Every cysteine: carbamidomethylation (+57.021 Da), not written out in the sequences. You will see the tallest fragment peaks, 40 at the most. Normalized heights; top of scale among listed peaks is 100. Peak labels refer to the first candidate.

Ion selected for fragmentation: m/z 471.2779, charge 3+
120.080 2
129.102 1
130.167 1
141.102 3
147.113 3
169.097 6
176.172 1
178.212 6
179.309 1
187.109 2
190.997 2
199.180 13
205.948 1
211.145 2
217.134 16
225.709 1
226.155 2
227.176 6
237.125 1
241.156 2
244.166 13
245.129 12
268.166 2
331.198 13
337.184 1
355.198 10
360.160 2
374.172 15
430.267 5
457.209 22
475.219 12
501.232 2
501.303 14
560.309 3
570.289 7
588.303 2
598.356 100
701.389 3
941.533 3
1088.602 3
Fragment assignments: [(147.11, "y1 +K"), (244.17, "y2 +P"), (331.20, "y3 +S"), (430.27, "y4 +V"), (501.30, "y5 +A"), (598.36, "y6 +P"), (941.53, "y9 +ETI"), (1088.60, "y10 +F"), (227.18, "b2 +LL"), (701.39, "b6"), (129.10, "y1-H2O"), (226.16, "y2-H2O"), (199.18, "a2"), (141.10, "PA-CO internal"), (169.10, "PA internal"), (187.11, "VS internal"), (211.15, "LP internal"), (217.13, "PF-CO internal"), (245.13, "PF internal"), (268.17, "PAV internal"), (355.20, "PAVS internal"), (374.17, "PFE internal"), (475.22, "PFET internal"), (588.30, "PFETI internal"), (120.08, "imm. F")]
Candidate sequences: {"LLPFETIPAVSPK": "99%"}
Modified residues: none; Elemental formula: C68H110N14O18; Theoretical neutral mass: 1410.8123 Da; Precursor error: -0.3 ppm; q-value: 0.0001; Protein: Large ribosomal subunit protein mL49 (LOC113503914, A0A7E5WME9); Organism: Trichoplusia ni; Observed mass: 1410.812 Da

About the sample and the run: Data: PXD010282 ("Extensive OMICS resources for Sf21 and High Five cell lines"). Organisms in this study: Spodoptera frugiperda and Trichoplusia ni. Recorded for this sample: strain: High Five; material: cells; extract: tryptic peptides, high pH reversed-phase prefractionated; method: MaxQuant Andromeda peak list, HCD FTMS. The digest was prepared with trypsin. Processing: isotope clusters collapsed and converted to charge 1; other peaks left as measured.